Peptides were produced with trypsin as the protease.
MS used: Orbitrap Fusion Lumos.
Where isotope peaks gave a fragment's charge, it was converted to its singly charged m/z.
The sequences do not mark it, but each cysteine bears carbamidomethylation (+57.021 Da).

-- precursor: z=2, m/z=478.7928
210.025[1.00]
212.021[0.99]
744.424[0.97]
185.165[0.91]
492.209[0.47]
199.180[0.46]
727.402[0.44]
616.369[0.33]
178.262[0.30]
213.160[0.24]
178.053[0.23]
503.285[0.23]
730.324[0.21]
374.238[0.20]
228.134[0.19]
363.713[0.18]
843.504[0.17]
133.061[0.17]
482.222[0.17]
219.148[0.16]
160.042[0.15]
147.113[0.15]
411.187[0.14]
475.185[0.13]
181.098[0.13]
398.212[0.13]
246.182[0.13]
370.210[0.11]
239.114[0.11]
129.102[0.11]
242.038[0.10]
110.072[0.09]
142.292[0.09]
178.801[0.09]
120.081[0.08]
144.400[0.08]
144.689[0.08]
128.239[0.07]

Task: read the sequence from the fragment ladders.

At charge 2+, a precursor m/z of 478.7928 gives a neutral mass of 955.571 Da.

y-ion series, C-terminus onward, starting at 19.018 (water plus a proton):
y1 147.113: +128.095 = K
y2 246.182: +99.069 = V
y ion 374.238: +128.056 = a gap that fits Q, or A + G (order open)
y ion 503.285: +129.047 = E
y ion 616.369: +113.084 = L/I
y ion 744.424: +128.055 = Q
y ion 843.504: +99.080 = V
The gap from the last y ion to the whole peptide (MH+) is 113.07, which corresponds to L/I

That gives LVQLE{128.056}VK; these steps do not settle the rest. Mass does not tell L from I, so L stands for either.

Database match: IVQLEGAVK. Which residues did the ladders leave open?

GA weighs 128.059, for the gap of 128.056.
Its calculated mass is 955.570 Da, and the precursor gives 955.571.

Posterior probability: 0.99
Assignments: 744.42 -> y7; 185.17 -> a2; 727.40 -> y7-NH3; 616.37 -> y6; 213.16 -> b2; 503.29 -> y5; 374.24 -> y4; 228.13 -> GAV internal; 363.71 -> y7-H2O++; 843.50 -> y8; 147.11 -> y1; 246.18 -> y2; 129.10 -> y1-H2O